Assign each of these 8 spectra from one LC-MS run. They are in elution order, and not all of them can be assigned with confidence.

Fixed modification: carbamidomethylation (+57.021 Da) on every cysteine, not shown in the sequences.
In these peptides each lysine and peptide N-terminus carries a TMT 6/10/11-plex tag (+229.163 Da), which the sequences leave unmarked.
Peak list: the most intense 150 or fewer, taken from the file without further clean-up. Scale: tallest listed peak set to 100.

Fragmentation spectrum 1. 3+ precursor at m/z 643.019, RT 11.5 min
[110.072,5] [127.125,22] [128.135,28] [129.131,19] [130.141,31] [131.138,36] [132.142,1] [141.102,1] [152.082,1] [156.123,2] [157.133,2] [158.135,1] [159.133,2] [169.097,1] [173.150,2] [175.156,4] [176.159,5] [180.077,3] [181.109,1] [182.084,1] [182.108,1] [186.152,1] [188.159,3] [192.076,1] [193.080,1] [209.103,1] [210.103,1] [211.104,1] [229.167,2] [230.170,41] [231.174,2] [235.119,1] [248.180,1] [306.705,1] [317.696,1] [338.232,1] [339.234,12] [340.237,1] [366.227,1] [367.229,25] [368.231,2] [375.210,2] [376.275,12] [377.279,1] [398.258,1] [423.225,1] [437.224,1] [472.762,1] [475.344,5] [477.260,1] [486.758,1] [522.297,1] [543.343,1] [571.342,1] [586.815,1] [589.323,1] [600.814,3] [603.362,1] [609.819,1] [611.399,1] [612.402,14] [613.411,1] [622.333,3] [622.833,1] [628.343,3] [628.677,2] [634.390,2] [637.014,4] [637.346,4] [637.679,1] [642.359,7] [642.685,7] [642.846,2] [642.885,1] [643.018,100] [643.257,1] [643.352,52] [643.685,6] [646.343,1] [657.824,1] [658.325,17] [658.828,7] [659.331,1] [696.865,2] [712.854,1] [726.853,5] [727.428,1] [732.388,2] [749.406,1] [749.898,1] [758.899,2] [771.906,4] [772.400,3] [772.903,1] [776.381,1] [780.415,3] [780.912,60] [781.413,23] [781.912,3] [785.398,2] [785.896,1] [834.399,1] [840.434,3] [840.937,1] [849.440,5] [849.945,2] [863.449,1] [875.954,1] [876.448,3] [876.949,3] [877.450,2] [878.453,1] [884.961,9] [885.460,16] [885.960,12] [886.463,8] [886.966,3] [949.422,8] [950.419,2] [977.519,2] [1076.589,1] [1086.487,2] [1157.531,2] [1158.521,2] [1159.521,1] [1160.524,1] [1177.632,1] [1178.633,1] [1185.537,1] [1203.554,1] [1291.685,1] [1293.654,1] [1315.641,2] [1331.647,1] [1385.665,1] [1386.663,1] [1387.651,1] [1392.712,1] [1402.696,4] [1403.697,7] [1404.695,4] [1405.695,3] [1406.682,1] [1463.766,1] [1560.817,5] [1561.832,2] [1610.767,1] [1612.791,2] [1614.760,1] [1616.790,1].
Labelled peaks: 376.275 [y1 +K], 475.344 [y2 +V], 612.402 [y3 +H], 306.705 [y3++], 749.406 [y4 +D[Cation:Na]], 375.210 [y4++], 977.519 [y6 +VE], 1076.589 [y7 +V], 1177.632 [y8 +T], 589.323 [y8++], 1291.685 [y9 +N], 646.343 [y9++], 696.865 [y10++ +T], 1463.766 [y11 +A], 732.388 [y11++], 1560.817 [y12 +P], 780.912 [y12++], 367.229 [b1 +H], 1315.641 [b10], 658.325 [b10++], 726.853 [b11++ +H], 776.381 [b12++ +V], 771.906 [y12-H2O++], 339.234 [a1], 637.014 [prec-H2O+++], 643.018 [prec+++], 141.102 [internal-PA-CO], 169.097 [internal-PA], 110.072 [H immonium], 230.170 [tag ion], 127.125 [tag reporter], 128.135 [tag reporter], 129.131 [tag reporter], 130.141 [tag reporter], 131.138 [tag reporter], 132.142 [tag reporter isotope], 231.174 [tag ion isotope], 340.237 [a1 isotope], 368.231 [b1 isotope], 377.279 [y1 isotope], 613.411 [y3 isotope], 637.346 [prec-H2O+++ isotope], 637.679 [prec-H2O+++ 2nd isotope], 643.352 [prec+++ isotope], 643.685 [prec+++ 2nd isotope], 658.828 [b10++ isotope], 659.331 [b10++ 2nd isotope], 781.413 [y12++ isotope], 781.912 [y12++ 2nd isotope], 1178.633 [y8 isotope], 1561.832 [y12 isotope]
Ranking: {"HPATNTVVEDHVK and a sodium ion in place of a proton (+21.982 Da), position not fixed by the fragments": 0.90}

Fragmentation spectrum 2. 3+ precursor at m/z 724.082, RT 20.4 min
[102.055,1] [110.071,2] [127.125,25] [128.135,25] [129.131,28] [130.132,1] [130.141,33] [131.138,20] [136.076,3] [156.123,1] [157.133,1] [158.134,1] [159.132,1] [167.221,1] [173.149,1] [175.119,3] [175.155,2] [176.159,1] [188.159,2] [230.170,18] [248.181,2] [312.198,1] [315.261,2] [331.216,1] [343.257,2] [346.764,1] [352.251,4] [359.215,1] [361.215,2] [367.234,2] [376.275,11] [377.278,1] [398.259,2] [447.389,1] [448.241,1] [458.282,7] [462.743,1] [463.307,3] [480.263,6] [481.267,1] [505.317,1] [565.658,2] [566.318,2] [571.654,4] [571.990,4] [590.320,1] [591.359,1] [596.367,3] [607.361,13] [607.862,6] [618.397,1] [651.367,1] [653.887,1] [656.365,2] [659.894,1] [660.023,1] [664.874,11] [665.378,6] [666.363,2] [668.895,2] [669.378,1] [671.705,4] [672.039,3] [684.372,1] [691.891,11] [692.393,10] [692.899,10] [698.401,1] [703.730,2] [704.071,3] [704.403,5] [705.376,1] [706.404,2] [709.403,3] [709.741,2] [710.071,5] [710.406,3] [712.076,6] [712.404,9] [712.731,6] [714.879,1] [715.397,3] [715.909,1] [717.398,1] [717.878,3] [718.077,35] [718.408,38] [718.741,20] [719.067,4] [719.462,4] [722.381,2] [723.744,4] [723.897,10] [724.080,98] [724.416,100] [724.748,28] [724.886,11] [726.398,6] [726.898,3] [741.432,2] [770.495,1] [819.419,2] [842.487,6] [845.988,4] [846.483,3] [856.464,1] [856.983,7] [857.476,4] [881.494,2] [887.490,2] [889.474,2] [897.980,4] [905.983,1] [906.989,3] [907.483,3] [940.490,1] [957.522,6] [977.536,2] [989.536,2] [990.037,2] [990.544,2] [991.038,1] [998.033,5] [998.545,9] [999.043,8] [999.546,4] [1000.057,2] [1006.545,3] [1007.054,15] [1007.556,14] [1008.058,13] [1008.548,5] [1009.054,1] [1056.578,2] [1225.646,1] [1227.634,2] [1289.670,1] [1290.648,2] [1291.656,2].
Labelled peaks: 376.275 [y1 +K], 505.317 [y2 +E], 618.397 [y3 +I], 719.462 [y4 +T], 856.464 [y5 +D[Cation:Na]], 607.361 [y6++ +K], 664.874 [y7++ +D], 722.381 [y8++ +D], 856.983 [y10++ +LR], 571.654 [y10+++], 343.257 [b1 +L], 458.282 [b2 +D], 842.487 [b5 +LRD], 957.522 [b6 +D], 726.398 [b8++ +KD[Cation:Na]], 897.980 [b11++ +TIE], 656.365 [y7-NH3++], 905.983 [y11-NH3++], 940.490 [b6-NH3], 717.398 [b8-H2O++], 717.878 [b8-NH3++], 889.474 [b11-NH3++], 315.261 [a1], 718.077 [prec-H2O+++], 724.080 [prec+++], 709.403 [internal-KD[Cation:Na]TI], 102.055 [E immonium], 230.170 [tag ion], 127.125 [tag reporter], 128.135 [tag reporter], 129.131 [tag reporter], 130.132 [tag reporter], 130.141 [tag reporter], 131.138 [tag reporter], 377.278 [y1 isotope], 571.990 [y10+++ isotope], 607.862 [y6++ isotope], 665.378 [y7++ isotope], 718.408 [prec-H2O+++ isotope], 718.741 [prec-H2O+++ 2nd isotope], 724.416 [prec+++ isotope], 724.748 [prec+++ 2nd isotope], 726.898 [b8++ isotope]
Ranking: {"LDLRDDKDTIEK + a sodium ion in place of a proton (+21.982 Da) (site open)": 0.90}

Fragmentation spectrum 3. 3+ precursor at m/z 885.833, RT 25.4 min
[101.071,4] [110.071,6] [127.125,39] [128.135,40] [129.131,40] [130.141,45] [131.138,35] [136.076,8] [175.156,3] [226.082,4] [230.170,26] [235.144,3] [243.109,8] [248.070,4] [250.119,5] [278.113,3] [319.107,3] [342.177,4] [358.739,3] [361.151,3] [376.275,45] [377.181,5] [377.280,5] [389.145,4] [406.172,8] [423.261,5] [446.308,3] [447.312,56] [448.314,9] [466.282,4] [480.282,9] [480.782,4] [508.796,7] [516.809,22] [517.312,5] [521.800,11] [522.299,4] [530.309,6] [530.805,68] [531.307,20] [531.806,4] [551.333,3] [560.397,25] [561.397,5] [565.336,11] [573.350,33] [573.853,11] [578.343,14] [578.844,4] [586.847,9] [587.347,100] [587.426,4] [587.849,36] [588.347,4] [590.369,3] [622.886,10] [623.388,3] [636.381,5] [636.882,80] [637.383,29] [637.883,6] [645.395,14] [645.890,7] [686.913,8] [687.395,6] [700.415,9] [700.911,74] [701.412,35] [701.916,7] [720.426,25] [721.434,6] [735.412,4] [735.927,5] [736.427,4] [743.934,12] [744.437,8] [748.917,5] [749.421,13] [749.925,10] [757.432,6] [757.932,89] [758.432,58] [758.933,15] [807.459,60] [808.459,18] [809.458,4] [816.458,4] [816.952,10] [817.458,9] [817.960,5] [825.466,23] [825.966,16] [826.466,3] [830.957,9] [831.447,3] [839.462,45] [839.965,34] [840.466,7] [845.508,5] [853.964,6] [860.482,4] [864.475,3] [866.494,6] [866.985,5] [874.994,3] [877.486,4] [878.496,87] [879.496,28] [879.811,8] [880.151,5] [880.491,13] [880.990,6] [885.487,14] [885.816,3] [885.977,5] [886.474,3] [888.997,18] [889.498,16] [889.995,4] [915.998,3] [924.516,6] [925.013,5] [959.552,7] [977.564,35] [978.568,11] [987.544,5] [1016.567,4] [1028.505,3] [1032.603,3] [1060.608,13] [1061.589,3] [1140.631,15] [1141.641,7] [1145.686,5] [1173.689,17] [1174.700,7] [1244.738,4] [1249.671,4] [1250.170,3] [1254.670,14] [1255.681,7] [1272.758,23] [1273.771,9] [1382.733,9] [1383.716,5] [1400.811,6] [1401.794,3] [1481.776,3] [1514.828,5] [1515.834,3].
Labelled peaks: 376.275 [y1 +K], 447.312 [y2 +A], 560.397 [y3 +I], 720.426 [y4 +C], 807.459 [y5 +S], 878.496 [y6 +A], 977.564 [y7 +V], 1140.631 [y8 +Y], 1254.670 [y9 +N], 1382.733 [y10 +Q], 587.426 [b1 +K], 358.739 [b2++ +E], 845.508 [b3 +E], 423.261 [b3++], 959.552 [b4 +N], 480.282 [b4++], 1060.608 [b5 +T], 530.805 [b5++], 1173.689 [b6 +L], 587.347 [b6++], 1272.758 [b7 +V], 636.882 [b7++], 1400.811 [b8 +Q], 700.911 [b8++], 757.932 [b9++ +N], 839.462 [b10++ +Y], 888.997 [b11++ +V], 924.516 [b12++ +A], 860.482 [y6-H2O], 521.800 [b5-H2O++], 578.343 [b6-H2O++], 749.421 [b9-NH3++], 830.957 [b10-NH3++], 915.998 [b12-NH3++], 1032.603 [a5], 1145.686 [a6], 243.109 [internal-QN], 248.070 [internal-SC], 250.119 [internal-NY-CO], 278.113 [internal-NY], 319.107 [internal-ASC], 342.177 [internal-VQN], 361.151 [internal-SCI], 377.181 [internal-NYV], 406.172 [internal-QNY], 101.071 [Q immonium], 136.076 [Y immonium], 230.170 [tag ion], 127.125 [tag reporter], 128.135 [tag reporter], 129.131 [tag reporter], 130.141 [tag reporter], 131.138 [tag reporter], 377.280 [y1 isotope], 448.314 [y2 isotope], 480.782 [b4++ isotope], 522.299 [b5-H2O++ isotope], 531.307 [b5++ isotope], 531.806 [b5++ 2nd isotope], 561.397 [y3 isotope], 578.844 [b6-H2O++ isotope], 587.849 [b6++ isotope], 588.347 [b6++ 2nd isotope], 637.383 [b7++ isotope], 637.883 [b7++ 2nd isotope], 701.412 [b8++ isotope], 701.916 [b8++ 2nd isotope], 721.434 [y4 isotope], 749.925 [b9-NH3++ isotope], 758.432 [b9++ isotope], 758.933 [b9++ 2nd isotope], 808.459 [y5 isotope], 809.458 [y5 2nd isotope], 839.965 [b10++ isotope], 840.466 [b10++ 2nd isotope], 879.496 [y6 isotope], 889.498 [b11++ isotope], 889.995 [b11++ 2nd isotope], 925.013 [b12++ isotope], 978.568 [y7 isotope], 1141.641 [y8 isotope], 1174.700 [b6 isotope], 1255.681 [y9 isotope], 1273.771 [b7 isotope]
Ranking: {"KEENTLVQNYVASCIAK via the M+1 peak": 0.99}
Calculated monoisotopic mass: 2653.4718 Da; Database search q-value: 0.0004; Protein's organism: Gallus gallus; Order not fixed by the main ion series: none

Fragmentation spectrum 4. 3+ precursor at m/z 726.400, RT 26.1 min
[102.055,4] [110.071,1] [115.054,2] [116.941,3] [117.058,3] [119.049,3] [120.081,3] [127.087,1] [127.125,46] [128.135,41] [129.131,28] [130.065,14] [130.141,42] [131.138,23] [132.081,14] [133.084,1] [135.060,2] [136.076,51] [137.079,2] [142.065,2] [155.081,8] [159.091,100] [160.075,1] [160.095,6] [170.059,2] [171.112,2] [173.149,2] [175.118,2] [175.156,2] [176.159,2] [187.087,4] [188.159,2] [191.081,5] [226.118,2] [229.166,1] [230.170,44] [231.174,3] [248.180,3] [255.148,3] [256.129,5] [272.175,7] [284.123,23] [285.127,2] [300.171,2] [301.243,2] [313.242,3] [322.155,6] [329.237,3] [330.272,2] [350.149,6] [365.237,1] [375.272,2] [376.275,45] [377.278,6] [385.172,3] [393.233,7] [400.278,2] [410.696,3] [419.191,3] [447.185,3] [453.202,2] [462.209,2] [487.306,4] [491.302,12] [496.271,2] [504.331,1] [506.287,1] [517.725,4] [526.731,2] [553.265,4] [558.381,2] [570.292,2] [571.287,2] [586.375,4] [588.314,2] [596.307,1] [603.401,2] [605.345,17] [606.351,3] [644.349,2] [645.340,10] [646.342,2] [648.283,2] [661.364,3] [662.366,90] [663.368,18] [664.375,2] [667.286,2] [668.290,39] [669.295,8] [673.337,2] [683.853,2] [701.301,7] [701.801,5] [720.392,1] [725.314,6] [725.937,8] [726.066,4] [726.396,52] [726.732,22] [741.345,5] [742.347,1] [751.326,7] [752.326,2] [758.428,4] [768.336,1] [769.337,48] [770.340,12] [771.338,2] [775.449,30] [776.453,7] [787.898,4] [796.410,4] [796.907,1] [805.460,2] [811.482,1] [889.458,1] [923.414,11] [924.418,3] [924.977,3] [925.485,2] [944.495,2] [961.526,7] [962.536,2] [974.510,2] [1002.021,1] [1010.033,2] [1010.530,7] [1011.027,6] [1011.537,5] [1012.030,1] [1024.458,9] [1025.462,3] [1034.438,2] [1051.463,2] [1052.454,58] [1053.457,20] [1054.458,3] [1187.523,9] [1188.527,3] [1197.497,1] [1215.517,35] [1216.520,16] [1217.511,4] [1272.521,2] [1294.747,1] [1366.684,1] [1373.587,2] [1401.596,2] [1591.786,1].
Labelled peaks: 376.275 [y1 +K], 504.331 [y2 +Q], 603.401 [y3 +V], 805.460 [y5 +SD], 1366.684 [y10], 683.853 [y10++], 796.410 [y12++ +PQ], 889.458 [y14++ +SV], 924.977 [y15++ +A], 329.237 [b1 +V], 400.278 [b2 +A], 487.306 [b3 +S], 586.375 [b4 +V], 811.482 [b6 +PQ], 787.898 [y12-NH3++], 301.243 [a1], 558.381 [a4], 720.392 [prec-H2O+++], 726.396 [prec+++], 102.055 [E immonium], 230.170 [tag ion], 127.125 [tag reporter], 128.135 [tag reporter], 129.131 [tag reporter], 130.141 [tag reporter], 131.138 [tag reporter], 231.174 [tag ion isotope], 377.278 [y1 isotope], 726.732 [prec+++ isotope], 796.907 [y12++ isotope], 925.485 [y15++ isotope]
Ranking: {"VASVPQPEEALSDVQK + a sodium ion in place of a proton (+21.982 Da) (site open)": 0.40}

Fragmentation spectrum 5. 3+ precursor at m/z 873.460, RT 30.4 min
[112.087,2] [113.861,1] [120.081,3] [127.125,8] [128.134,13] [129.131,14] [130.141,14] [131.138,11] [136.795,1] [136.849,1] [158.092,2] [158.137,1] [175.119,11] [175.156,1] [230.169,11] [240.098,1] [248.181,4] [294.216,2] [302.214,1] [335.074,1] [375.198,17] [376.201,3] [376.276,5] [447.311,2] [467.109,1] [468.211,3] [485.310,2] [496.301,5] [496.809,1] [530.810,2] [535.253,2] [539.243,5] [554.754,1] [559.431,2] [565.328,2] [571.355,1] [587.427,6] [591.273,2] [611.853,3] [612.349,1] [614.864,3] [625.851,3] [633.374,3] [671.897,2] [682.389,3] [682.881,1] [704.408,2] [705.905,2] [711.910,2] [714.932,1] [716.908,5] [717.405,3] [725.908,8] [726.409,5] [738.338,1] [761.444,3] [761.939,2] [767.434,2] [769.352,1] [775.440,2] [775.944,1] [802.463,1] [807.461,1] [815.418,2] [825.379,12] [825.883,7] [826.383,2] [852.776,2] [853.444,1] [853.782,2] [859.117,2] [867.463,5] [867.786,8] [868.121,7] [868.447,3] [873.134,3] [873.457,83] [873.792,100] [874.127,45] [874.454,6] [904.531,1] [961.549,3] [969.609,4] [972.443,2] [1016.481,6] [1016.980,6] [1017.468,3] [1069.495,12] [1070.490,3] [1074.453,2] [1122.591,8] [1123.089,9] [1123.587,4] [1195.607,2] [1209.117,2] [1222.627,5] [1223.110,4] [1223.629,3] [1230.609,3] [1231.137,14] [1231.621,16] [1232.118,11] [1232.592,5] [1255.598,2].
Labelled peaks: none made
Ranking: no reliable match

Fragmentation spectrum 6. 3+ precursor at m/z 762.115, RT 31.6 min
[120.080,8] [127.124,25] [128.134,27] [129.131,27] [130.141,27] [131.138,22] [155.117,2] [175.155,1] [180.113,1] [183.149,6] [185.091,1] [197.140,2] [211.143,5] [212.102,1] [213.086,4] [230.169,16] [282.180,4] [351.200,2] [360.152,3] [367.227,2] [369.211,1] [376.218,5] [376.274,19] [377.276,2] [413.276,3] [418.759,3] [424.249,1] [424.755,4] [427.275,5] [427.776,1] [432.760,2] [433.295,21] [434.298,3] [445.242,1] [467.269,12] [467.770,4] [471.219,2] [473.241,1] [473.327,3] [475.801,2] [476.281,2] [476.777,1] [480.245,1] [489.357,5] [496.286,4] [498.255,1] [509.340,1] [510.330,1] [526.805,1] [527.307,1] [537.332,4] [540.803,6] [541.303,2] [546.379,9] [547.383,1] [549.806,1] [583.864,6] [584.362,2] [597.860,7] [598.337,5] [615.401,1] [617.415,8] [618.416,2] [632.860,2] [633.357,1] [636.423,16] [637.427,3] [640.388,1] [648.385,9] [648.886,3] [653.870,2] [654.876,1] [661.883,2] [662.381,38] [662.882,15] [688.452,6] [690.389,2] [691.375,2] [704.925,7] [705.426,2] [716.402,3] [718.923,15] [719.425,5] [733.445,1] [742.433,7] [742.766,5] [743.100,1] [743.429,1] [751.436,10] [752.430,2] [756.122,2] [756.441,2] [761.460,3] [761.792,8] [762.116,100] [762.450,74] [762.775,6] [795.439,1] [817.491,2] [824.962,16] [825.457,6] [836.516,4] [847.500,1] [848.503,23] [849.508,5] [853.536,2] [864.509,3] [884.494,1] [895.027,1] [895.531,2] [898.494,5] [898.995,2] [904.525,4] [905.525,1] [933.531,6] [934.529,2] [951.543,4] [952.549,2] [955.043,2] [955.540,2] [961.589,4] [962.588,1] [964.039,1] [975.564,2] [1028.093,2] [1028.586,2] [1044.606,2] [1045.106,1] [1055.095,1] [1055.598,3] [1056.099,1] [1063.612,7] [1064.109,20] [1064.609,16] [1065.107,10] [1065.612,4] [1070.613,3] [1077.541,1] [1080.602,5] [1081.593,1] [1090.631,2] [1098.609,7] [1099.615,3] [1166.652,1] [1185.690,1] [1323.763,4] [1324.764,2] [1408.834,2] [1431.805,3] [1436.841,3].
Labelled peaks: 376.274 [y1 +K], 433.295 [y2 +G], 546.379 [y3 +L], 617.415 [y4 +A], 688.452 [y5 +A], 817.491 [y6 +E], 904.525 [y7 +S], 975.564 [y8 +A], 1185.690 [y10 +PL], 367.227 [b1 +H], 424.249 [b2 +G], 537.332 [b3 +I], 376.218 [b5++ +VD], 864.509 [b6 +L], 432.760 [b6++], 951.543 [b7 +S], 476.281 [b7++], 1098.609 [b8 +F], 549.806 [b8++], 598.337 [b9++ +P], 690.389 [b11++ +LA], 933.531 [b7-H2O], 467.269 [b7-H2O++], 1080.602 [b8-H2O], 540.803 [b8-H2O++], 509.340 [a3], 836.516 [a6], 1070.613 [a8], 282.180 [internal-PLA], 369.211 [internal-PLAS], 445.242 [internal-LSFP], 498.255 [internal-PLASE], 120.080 [F immonium], 230.169 [tag ion], 127.124 [tag reporter], 128.134 [tag reporter], 129.131 [tag reporter], 130.141 [tag reporter], 131.138 [tag reporter], 377.276 [y1 isotope], 434.298 [y2 isotope], 467.770 [b7-H2O++ isotope], 541.303 [b8-H2O++ isotope], 547.383 [y3 isotope], 618.416 [y4 isotope], 905.525 [y7 isotope], 934.529 [b7-H2O isotope], 952.549 [b7 isotope], 1099.615 [b8 isotope]
Ranking: {"HGIVDLSFPLASEAALGK via the M+1 peak": 0.90}
Calculated monoisotopic mass: 2282.3040 Da; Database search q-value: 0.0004; Protein's organism: Gallus gallus; Order not fixed by the main ion series: V4-D5

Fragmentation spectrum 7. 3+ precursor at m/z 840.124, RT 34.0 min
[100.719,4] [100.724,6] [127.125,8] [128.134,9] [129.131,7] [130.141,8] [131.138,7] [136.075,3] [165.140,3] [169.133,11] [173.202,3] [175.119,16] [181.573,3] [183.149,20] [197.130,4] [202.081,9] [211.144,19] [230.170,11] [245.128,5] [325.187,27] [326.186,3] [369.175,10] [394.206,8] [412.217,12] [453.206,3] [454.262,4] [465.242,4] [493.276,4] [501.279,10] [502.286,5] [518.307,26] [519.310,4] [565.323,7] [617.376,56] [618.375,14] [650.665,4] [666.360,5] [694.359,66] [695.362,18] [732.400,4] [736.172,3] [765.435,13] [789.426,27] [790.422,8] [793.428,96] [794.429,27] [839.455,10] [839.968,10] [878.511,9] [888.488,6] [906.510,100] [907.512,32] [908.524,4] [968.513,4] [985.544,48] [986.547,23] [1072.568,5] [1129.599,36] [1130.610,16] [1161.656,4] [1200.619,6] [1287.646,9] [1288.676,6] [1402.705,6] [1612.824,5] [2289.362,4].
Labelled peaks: 175.119 [y1 +R], 518.307 [y4 +PFV], 617.376 [y5 +V], 732.400 [y6 +D], 789.426 [y7 +G], 888.488 [y8 +V], 985.544 [y9 +P], 493.276 [y9++], 1072.568 [y10 +S], 1129.599 [y11 +G], 694.359 [b4], 793.428 [b5 +V], 906.510 [b6 +I], 501.279 [y4-NH3], 968.513 [y9-NH3], 666.360 [a4], 765.435 [a5], 878.511 [a6], 169.133 [internal-PV-CO], 183.149 [internal-IP-CO], 197.130 [internal-PV], 202.081 [internal-NS], 211.144 [internal-IP], 245.128 [internal-PF], 325.187 [internal-PLN], 369.175 [internal-PVGD], 412.217 [internal-PLNS], 230.170 [tag ion], 127.125 [tag reporter], 128.134 [tag reporter], 129.131 [tag reporter], 130.141 [tag reporter], 131.138 [tag reporter], 502.286 [y4-NH3 isotope], 519.310 [y4 isotope], 618.375 [y5 isotope], 695.362 [b4 isotope], 790.422 [y7 isotope], 794.429 [b5 isotope], 907.512 [b6 isotope], 986.547 [y9 isotope], 1130.610 [y11 isotope]
Ranking: {"STFEVIPLNSAGSPVGDVPFVR via the M+1 peak": 0.95}
Calculated monoisotopic mass: 2516.3478 Da; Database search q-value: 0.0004; Protein's organism: Gallus gallus; Order not fixed by the main ion series: S1-E4, P7-A11, P19-V21

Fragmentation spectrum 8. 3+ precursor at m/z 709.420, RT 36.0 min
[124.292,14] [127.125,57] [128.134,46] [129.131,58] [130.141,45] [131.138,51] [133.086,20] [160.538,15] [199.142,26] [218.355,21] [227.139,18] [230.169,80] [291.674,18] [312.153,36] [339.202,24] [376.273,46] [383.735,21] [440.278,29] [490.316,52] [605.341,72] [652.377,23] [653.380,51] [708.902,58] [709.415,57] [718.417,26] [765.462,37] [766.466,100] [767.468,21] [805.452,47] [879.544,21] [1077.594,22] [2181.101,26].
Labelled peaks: 376.273 [y1 +K], 490.316 [y2 +N], 605.341 [y3 +N[Deamidated]], 718.417 [y4 +I], 805.452 [y5 +S], 653.380 [b5], 766.466 [b6 +I], 879.544 [b7 +L], 1077.594 [b9-H2O], 709.415 [prec+++], 230.169 [tag ion], 127.125 [tag reporter], 128.134 [tag reporter], 129.131 [tag reporter], 130.141 [tag reporter], 131.138 [tag reporter], 767.468 [b6 isotope]
Ranking: {"GPTPAILESLISIN[Deamidated]NK": 0.98}
Calculated monoisotopic mass: 2125.2400 Da; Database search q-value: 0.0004; Protein's organism: Gallus gallus; Order not fixed by the main ion series: G1-A5, E8-I11

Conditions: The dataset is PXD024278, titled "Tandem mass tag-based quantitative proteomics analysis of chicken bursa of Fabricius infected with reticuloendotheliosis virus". The analysed material came from Gallus gallus. The study examines how reticuloendotheliosis virus infection changes the proteome of the chicken bursa of Fabricius over time. Uninfected control chickens were compared with chickens 7, 14, 21 and 28 days after intraperitoneal infection, three chickens per group, using TMT labelling with all groups pooled in each multiplexed set. Experimental condition: strain: specific-pathogen-free chicken; material: bursa of Fabricius; fraction: 8. Digestion: trypsin. Acquisition details: instrument Q Exactive Plus, fragmentation HCD.